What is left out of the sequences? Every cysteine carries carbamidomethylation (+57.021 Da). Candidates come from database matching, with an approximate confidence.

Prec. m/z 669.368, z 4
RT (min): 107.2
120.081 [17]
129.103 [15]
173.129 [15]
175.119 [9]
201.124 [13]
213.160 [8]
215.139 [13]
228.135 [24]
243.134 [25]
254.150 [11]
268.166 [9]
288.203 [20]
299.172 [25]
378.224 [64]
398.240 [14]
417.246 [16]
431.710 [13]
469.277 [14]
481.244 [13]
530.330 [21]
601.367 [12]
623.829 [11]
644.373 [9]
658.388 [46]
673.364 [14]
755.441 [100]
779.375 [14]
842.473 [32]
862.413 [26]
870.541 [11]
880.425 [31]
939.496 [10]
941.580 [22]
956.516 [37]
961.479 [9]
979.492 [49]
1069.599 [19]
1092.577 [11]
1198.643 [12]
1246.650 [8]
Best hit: KLDSMGFTVLATVLELNSPGAIELR
Conf.: 0.99
Monoisotopic mass: 2673.4411 Da; Protein match: 11-beta-hydroxysteroid dehydrogenase type 2 (HSD11B2, P80365); Species: Homo sapiens; Order not fixed by the main ion series: K1-F7, A11-L14
Peak annotations: 120.081 = immonium F, 173.129 = internal TV-CO, 175.119 = y1+, 201.124 = internal TV, 213.160 = internal VL, 215.139 = internal LE-CO, 228.135 = internal LN, 243.134 = internal LE, 288.203 = y2+, 378.224 = y7++, 417.246 = y3+, 431.710 = b8-H2O++, 481.244 = b9-H2O++, 530.330 = y4+, 601.367 = y5+, 623.829 = b12-H2O++, 658.388 = y6+, 673.364 = b13-H2O++, 755.441 = y7+, 779.375 = b7+, 842.473 = y8+, 862.413 = b8-H2O+, 880.425 = b8+, 939.496 = y9-NH3+, 956.516 = y9+, 961.479 = b9-H2O+, 979.492 = b9+, 1069.599 = y10+, 1092.577 = b10+, 1198.643 = y11+, 1246.650 = b12-H2O+

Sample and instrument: The sample was obtained from Homo sapiens. The sample: material: kidney tissue; method: LC-MS/MS, Q Exactive HF. Protein cleavage by trypsin. Fragment ions were generated by HCD.